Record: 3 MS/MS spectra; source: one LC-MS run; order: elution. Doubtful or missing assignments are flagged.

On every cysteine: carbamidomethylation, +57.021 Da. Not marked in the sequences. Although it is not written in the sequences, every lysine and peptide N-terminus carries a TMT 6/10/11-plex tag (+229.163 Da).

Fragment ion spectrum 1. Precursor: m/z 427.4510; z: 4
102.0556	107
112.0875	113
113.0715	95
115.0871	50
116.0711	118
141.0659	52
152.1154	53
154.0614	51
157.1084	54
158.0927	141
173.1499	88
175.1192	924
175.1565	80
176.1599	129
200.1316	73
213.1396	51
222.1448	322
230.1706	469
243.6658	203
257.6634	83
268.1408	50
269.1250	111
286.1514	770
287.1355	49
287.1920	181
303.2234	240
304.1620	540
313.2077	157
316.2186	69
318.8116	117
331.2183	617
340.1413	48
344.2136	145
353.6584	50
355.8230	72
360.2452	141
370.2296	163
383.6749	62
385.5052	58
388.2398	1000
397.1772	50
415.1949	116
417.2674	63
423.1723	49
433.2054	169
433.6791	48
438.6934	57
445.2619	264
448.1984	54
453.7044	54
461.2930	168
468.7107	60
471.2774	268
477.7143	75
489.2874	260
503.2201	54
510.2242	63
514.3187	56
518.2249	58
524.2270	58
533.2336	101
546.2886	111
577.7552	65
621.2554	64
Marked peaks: -
Best match: unknown

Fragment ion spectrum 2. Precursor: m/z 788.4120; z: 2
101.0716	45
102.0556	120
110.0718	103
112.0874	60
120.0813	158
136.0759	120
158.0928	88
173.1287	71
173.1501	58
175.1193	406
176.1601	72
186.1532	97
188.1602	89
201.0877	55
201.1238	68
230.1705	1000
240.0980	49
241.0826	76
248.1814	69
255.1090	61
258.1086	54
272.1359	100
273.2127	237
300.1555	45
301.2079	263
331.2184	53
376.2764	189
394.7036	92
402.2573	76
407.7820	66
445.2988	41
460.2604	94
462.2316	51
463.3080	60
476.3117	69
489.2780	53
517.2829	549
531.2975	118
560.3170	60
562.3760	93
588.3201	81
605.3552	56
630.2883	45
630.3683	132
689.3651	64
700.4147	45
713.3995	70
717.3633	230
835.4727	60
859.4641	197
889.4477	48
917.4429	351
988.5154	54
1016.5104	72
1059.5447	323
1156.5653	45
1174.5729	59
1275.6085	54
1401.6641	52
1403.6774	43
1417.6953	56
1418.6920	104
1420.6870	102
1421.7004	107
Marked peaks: -
Best match: no reliable match

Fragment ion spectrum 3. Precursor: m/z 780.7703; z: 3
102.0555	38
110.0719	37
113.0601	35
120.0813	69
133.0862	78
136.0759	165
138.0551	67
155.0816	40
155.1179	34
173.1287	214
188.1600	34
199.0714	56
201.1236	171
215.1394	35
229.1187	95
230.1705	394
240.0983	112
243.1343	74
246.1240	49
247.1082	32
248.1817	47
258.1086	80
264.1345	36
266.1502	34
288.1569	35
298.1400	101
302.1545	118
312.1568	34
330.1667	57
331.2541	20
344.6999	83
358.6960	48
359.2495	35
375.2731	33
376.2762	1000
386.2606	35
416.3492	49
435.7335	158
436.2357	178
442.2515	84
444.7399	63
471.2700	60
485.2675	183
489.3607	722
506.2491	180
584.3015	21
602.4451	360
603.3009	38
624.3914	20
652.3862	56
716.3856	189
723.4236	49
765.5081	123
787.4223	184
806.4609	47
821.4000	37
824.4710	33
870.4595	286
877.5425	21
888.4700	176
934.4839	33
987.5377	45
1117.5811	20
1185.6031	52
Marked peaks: 376.2762 (y1), 489.3607 (y2), 602.4451 (y3), 765.5081 (y4), 506.2491 (b2), 603.3009 (b3), 716.3856 (b4), 787.4223 (b5), 888.4700 (b6), 987.5377 (b7), 359.2495 (y1-NH3), 442.2515 (b2-CH4SO), 652.3862 (b4-CH4SO), 723.4236 (b5-CH4SO), 824.4710 (b6-CH4SO), 870.4595 (b6-H2O), 1185.6031 (b9-H2O), 173.1287 (int. TV-CO), 201.1236 (int. TV), 215.1394 (int. LE-CO), 229.1187 (int. VE), 240.0983 (int. EQ-H2O), 243.1343 (int. LE), 258.1086 (int. EQ), 312.1568 (int. TVE-H2O), 330.1667 (int. TVE), 102.0555 (imm. E), 136.0759 (imm. Y), 230.1705 (whole tag)
Best match: M(ox)EPLATVESLEQYLLK selected as M+2
Probability: 0.60
Other possibilities: M(ox)EPLATVESLEQ(deam)YLLK selected as M+1, 0.30
Species: Mus musculus

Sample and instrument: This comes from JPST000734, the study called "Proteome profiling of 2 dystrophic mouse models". Sample species: Mus musculus. Sample conditions: strain: C57BL/6 background; material: tibialis anterior muscle; health: mixed: healthy and Duchenne muscular dystrophy models; multiplexed genotypes: wild type, mdx, mdx52 (3 mice each); fraction: IEF fraction 33. The sample was digested using trypsin. Acquisition details: instrument Q Exactive, fragmentation HCD.